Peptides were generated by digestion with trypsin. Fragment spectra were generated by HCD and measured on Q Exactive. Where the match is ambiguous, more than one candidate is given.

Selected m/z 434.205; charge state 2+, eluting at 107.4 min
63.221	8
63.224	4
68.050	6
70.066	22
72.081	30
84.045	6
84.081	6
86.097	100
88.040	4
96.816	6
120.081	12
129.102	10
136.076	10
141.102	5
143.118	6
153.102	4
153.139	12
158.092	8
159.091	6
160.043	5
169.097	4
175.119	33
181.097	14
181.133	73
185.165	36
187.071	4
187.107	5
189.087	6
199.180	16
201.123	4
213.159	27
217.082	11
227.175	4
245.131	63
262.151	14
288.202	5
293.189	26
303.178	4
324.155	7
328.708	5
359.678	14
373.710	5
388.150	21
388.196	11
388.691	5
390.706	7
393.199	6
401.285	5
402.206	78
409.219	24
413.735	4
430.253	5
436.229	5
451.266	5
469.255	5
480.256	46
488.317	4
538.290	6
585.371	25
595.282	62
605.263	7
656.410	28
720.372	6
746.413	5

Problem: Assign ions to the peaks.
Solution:
- 175.12: y1 +R
- 262.15: y2 +S
- 409.22: y3 +F
- 480.26: y4 +A
- 595.28: y5 +D
- 160.04: b1 +[Formyl]-M
- 388.15: b3 +LD
- 158.09: y1-NH3
- 245.13: a2
- 86.10: L/I immonium
- 88.04: D immonium
- 120.08: F immonium

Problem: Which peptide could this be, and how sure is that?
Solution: [Formyl]-MLDAFSR
Match probability: 0.90

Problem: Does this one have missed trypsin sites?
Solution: No missed sites.

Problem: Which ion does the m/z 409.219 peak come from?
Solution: Identity of m/z 409.219: y3 - the last 3 residues (FSR), charge 1+.